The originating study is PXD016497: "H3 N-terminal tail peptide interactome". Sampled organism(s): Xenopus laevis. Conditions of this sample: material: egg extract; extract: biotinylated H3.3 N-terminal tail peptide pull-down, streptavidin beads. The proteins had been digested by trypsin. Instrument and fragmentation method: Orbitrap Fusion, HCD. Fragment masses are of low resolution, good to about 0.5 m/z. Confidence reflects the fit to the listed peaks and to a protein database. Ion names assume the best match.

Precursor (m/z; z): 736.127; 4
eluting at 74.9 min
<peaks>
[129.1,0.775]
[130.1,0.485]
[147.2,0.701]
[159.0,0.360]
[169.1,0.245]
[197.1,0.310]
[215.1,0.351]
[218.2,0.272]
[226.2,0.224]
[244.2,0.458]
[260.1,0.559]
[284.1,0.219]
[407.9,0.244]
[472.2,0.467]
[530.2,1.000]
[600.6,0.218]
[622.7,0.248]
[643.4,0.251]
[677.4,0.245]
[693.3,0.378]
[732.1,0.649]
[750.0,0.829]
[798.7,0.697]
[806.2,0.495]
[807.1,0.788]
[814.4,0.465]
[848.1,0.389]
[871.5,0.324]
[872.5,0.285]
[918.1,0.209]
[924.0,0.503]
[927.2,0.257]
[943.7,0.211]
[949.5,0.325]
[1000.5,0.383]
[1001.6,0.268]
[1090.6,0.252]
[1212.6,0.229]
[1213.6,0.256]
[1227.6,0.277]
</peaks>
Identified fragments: {"147.2": "y1", "218.2": "y2", "677.4": "y6", "814.4": "y7", "407.9": "y7^2", "530.2": "b4", "750.0": "b13^2", "806.2": "b14^2", "927.2": "b16^2", "1000.5": "b17^2", "798.7": "b20^3", "129.1": "y1-H2O", "943.7": "y16-H2O^2"}
Ranked matches:
#1 [Acetyl]-MLSRPKPGESEEDLLQFQHQFLAAK (0.90)
Chemical formula: C131H205N35O40S
Calculated mass: 2940.4804 Da
Backbone bonds with an ion: 10 of 24
Measured neutral mass: 2940.479 Da
Residues the ladder does not order: M1-R4, P5-D13, L15-Q16, F21-A23